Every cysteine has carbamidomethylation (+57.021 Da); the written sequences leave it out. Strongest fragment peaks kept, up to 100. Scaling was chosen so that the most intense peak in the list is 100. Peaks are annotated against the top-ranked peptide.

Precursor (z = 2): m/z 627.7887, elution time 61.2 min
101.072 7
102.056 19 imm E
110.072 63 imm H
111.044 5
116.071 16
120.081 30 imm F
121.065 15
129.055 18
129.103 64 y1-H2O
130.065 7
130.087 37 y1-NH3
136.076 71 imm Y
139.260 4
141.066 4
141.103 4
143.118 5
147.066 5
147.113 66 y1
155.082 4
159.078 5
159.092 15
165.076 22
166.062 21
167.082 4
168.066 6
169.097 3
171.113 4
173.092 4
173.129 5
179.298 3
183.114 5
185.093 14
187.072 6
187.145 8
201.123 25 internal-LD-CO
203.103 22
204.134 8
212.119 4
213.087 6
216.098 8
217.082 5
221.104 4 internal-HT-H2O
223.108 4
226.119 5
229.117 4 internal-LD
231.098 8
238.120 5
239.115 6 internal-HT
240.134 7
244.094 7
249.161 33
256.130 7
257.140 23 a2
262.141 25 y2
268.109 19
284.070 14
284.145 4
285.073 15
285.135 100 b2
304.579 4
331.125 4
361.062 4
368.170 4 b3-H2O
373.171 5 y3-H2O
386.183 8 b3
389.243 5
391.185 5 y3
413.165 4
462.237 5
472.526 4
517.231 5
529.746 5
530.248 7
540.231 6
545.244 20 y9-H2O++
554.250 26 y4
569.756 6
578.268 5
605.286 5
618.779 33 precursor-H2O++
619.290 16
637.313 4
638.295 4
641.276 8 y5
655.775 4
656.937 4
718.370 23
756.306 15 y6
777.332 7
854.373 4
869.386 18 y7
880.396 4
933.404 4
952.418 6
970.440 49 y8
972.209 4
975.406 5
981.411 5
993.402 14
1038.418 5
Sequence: FHTLDSYEDK (99%)
Mods: none
Calculated mass: 1253.5564 Da
Precursor error: +5.1 ppm
Intensity explained: 56%
Protein: Probable splicing factor YJU2B (YJU2B, P13994)
Residues: 233-242

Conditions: Derived from Homo sapiens. The proteins were cleaved with trypsin. Fragmentation was done with HCD.